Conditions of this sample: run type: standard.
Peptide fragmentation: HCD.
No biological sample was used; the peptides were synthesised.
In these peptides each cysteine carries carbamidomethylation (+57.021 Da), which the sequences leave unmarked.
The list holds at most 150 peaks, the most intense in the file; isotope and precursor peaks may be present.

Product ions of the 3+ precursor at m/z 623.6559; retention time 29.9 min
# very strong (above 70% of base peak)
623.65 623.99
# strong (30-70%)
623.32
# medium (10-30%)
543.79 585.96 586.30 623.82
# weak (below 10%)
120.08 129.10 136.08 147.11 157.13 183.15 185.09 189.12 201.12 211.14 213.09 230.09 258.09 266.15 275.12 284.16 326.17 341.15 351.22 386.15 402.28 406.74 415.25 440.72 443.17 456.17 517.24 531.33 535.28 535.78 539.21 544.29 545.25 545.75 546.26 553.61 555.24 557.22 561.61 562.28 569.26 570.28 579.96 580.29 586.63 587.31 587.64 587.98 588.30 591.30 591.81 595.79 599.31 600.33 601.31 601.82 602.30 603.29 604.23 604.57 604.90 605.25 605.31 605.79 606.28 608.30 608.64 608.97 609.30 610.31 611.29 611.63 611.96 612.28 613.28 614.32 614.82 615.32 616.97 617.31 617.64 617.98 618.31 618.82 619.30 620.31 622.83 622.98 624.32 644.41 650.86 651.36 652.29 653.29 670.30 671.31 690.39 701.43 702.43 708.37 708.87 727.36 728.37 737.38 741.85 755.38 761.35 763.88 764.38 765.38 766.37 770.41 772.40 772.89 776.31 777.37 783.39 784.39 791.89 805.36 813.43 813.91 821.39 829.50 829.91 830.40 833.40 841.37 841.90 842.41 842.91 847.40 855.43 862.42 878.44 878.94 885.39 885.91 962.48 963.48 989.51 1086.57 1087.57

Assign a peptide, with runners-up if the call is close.
IPDQDTIPCQGIEVRK (99%)

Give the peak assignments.
mz,ion
129.10,y1-H2O+
147.11,y1+
183.15,a2+
185.09,int PD-CO
211.14,b2+
213.09,int PD
230.09,int PC-CO
258.09,int PC
326.17,b3+
341.15,int PDQ
351.22,y6++
386.15,int PCQ
402.28,y3+
406.74,y7-NH3++
415.25,y7++
443.17,int PCQG
456.17,int PDQD
531.33,y4+
535.28,y9-NH3++
535.78,y9-NH3++ 13C
543.79,y9++
544.29,y9++ 13C
553.61,y14+++
557.22,int PDQDT
569.26,b5+
585.96,y15+++
586.30,y15+++ 13C
586.63,y15+++ 13C2
600.33,y10++
617.98,precursor-NH3+++
618.31,precursor-NH3+++ 13C
623.65,precursor+++
623.99,precursor+++ 13C
644.41,y5+
650.86,y11++
651.36,y11++ 13C
652.29,b6-H2O+
653.29,b6-H2O+ 13C
670.30,b6+
671.31,b6+ 13C
701.43,y6+
702.43,y6+ 13C
708.37,y12++
708.87,y12++ 13C
763.88,y13-NH3++
765.38,b7-H2O+
766.37,b7-NH3+
772.40,y13++
783.39,b7+
784.39,b7+ 13C
821.39,y14-NH3++
829.50,y7+
829.91,y14++
862.42,b8-H2O+
878.44,y15++
878.94,y15++ 13C
989.51,y8+
1086.57,y9+
1087.57,y9+ 13C